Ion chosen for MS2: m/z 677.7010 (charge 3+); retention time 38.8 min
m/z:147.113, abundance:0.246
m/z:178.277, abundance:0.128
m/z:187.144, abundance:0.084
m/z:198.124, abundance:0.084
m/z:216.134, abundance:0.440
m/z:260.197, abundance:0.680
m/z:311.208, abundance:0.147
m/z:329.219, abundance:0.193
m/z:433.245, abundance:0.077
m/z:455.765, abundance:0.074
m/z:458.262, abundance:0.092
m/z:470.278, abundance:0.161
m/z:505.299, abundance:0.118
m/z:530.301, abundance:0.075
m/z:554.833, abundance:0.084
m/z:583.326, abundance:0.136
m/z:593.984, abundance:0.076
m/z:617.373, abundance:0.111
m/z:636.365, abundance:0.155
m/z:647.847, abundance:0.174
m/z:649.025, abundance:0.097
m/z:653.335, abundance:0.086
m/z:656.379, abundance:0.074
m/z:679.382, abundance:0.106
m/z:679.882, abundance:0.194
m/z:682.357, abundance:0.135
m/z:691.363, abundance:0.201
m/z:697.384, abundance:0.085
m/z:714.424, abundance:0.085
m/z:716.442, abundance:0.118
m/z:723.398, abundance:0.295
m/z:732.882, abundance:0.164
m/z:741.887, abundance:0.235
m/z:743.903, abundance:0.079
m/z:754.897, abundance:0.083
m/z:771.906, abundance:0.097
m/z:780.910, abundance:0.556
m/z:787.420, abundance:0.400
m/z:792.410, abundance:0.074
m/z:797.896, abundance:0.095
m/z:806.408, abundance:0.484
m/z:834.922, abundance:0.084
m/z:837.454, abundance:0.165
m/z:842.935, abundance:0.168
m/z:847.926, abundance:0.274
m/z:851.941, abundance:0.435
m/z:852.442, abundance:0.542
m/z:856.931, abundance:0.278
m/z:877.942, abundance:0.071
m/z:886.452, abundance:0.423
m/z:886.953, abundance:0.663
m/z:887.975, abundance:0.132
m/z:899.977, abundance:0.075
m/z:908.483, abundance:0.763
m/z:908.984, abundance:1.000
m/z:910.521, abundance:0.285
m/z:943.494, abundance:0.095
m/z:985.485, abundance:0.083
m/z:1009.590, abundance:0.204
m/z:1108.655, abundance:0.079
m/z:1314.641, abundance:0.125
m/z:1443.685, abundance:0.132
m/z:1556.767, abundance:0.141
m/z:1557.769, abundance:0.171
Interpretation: SKLESELANFGPRINDIK, probability 99%
Theoretical neutral mass: 2030.0797 Da
Error: +0.7 ppm
Backbone bonds with an ion: 9 of 17
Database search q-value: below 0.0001
Observed mass: 2030.081 Da
Annotation: 147.113 y1, 198.124 b2-H2O, 216.134 b2, 260.197 y2, 311.208 b3-H2O, 329.219 b3, 458.262 b4, 530.301 y9²⁺, 679.382 y12²⁺, 743.903 y13²⁺, 787.420 b7, 842.935 y15-H2O²⁺, 851.941 y15²⁺, 852.442 y15²⁺ 13C, 877.942 b16-NH3²⁺, 886.452 b16²⁺, 886.953 b16²⁺ 13C, 899.977 y16-NH3²⁺, 908.483 y16²⁺, 908.984 y16²⁺ 13C

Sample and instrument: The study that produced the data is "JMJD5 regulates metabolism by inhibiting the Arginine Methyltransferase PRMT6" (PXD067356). The study's record names Homo sapiens and Mus musculus. Conditions of this sample: genotype: JMJD5 wild type. The protease here was trypsin. Spectra were acquired by HCD fragmentation; the instrument was Orbitrap Fusion Lumos.